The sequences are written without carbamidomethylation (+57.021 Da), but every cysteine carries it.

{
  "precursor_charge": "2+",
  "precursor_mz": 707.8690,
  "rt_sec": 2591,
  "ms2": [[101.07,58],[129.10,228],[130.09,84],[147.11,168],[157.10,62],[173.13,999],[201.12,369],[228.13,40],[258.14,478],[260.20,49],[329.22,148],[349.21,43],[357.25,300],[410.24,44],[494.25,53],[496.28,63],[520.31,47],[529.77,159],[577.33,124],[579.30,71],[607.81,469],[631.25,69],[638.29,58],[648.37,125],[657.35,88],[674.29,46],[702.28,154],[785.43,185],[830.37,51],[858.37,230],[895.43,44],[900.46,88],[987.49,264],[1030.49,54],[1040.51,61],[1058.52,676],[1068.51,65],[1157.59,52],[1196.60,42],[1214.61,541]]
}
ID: TVGVASDHAGYPLK
Probability correct: 99%
Molecular formula: C63H99N17O20; Monoisotopic mass: 1413.7252 Da; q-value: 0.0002; Source protein: Ribose-5-phosphate isomerase B (rpiB, D8DYQ0); Position in protein: 5-18; Observed mass: 1413.723 Da; Residues the ladder does not order: none
Peaks accounted for:
mz,ion
129.10,y1-H2O
130.09,y1-NH3
147.11,y1
157.10,internal-VG
173.13,a2
201.12,b2
228.13,internal-GVA
258.14,b3
260.20,y2
357.25,y3
410.24,b5-H2O
494.25,y9^2+
520.31,y4
529.77,y10^2+
577.33,y5
579.30,y11^2+
607.81,y12^2+
648.37,y6
657.35,y13^2+
785.43,y7
895.43,b10
900.46,y8
987.49,y9
1040.51,y10-H2O
1058.52,y10
1157.59,y11
1196.60,y12-H2O
1214.61,y12

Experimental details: In terms of species, the sample is from Segatella baroniae B14. Recorded for this sample: strain: B14; material: cells; medium: M2-B. Protease used: trypsin. Note that the data were acquired on Q Exactive HF with HCD fragmentation.